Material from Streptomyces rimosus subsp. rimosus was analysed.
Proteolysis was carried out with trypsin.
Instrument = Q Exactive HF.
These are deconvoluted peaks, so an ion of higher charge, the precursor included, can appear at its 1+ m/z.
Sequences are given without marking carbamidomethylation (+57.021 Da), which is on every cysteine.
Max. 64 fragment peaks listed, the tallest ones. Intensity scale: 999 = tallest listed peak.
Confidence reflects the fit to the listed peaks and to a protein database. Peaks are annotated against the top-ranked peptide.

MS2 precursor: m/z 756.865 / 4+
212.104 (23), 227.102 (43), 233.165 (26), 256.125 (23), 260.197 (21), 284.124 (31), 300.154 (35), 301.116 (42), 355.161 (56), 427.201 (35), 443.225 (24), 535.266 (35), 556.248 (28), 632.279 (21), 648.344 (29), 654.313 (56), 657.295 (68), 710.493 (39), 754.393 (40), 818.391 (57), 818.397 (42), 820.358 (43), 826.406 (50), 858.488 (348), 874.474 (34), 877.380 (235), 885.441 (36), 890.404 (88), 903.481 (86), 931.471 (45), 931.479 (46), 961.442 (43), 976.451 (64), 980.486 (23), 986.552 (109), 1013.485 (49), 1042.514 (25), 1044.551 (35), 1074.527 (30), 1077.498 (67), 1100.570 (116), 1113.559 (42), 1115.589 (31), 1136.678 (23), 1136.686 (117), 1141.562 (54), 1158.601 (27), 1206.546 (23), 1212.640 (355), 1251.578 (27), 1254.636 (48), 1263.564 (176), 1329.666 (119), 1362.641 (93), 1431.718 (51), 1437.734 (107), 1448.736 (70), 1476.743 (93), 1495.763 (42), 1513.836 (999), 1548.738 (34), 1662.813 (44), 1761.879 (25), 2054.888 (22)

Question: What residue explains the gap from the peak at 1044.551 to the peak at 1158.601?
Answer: The gap equals 114.050 and corresponds to asparagine (N), which has a residue mass of 114.043.

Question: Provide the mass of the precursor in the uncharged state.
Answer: 3023.431 Da, where the mass equals 4 times (m/z − 1.00728).

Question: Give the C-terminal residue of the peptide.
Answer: R, that is, arginine.

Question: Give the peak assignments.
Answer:
427.201,y3 +HDR
556.248,y4 +E
657.295,y5 +T
820.358,y6 +Y
877.380,y7 +G
976.451,y8 +V
1077.498,y9 +T
1206.546,y10 +E
1263.564,y11 +G
632.279,y11++
1362.641,y12 +V
818.391,b8
931.471,b9 +I
1044.551,b10 +L
1158.601,b11 +N
1329.666,b13 +NG
1476.743,b14 +F
1662.813,b15 +W
1761.879,b16 +V
1074.527,b20++
212.104,b3-H2O
1141.562,b11-NH3
1254.636,b12-H2O
903.481,a9
1448.736,a14

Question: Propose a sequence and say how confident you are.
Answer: GATLSHHNILNNGFWVGETVGYTEHDR
Reliability: 0.99